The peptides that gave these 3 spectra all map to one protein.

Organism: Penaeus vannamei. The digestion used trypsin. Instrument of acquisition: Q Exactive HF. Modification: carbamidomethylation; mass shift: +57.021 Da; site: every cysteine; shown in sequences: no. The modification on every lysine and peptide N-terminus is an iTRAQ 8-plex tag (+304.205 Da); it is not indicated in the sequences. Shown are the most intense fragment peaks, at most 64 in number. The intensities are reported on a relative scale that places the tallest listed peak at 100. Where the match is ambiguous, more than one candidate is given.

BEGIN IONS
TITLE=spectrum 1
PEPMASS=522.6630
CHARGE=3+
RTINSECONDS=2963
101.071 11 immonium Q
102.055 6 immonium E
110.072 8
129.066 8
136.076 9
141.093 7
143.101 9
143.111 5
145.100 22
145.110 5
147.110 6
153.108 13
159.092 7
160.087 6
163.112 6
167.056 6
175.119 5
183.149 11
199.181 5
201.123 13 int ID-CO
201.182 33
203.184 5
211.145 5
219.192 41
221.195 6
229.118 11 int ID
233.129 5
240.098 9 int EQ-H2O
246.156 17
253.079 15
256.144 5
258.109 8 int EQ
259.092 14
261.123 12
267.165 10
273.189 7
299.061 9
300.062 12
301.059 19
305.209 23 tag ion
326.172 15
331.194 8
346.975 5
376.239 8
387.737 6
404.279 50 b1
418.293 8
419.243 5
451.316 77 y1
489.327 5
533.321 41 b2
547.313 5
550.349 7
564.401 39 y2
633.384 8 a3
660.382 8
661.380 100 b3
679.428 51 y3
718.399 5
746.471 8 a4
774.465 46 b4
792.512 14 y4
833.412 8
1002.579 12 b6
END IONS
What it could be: {"VEQLIDLK": "99%"}

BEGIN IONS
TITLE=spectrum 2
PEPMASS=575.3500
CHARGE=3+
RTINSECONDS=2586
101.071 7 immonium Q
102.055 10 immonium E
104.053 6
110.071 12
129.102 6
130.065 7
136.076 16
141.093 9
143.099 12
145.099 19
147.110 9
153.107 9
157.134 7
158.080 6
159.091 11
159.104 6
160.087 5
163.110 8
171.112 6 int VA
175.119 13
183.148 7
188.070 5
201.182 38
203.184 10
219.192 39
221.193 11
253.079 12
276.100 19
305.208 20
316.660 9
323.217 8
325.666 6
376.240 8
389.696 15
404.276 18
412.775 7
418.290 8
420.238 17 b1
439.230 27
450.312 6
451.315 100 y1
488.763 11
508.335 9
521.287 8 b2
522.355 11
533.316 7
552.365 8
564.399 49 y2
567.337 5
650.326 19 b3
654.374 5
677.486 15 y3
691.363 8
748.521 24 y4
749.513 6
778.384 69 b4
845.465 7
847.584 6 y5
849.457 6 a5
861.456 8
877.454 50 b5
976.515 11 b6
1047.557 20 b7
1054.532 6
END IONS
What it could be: {"DTEQVVAILK": "99%"}

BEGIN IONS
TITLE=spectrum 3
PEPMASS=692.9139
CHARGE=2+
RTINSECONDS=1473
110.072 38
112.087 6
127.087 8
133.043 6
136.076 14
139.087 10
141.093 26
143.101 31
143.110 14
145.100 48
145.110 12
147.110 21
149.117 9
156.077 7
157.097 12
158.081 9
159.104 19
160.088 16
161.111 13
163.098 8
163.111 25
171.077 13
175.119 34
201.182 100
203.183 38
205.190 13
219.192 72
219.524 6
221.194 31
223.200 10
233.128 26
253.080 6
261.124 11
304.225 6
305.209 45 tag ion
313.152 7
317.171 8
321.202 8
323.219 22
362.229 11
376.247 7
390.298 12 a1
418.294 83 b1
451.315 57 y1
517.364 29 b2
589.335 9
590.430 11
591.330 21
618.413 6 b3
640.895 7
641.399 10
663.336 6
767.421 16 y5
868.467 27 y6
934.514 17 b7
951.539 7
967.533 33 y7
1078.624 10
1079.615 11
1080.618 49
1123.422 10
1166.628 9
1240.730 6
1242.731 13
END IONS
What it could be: {"IVTGGSDK": "95%"}

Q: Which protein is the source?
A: Pre-mRNA-processing factor 19 (C7M84_015333, A0A3R7SM43).

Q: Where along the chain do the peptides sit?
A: VEQLIDLK (44-51), IVTGGSDK (233-240), DTEQVVAILK (248-257).

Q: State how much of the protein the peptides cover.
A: The coverage comes to 26 of 500 residues, or 5%.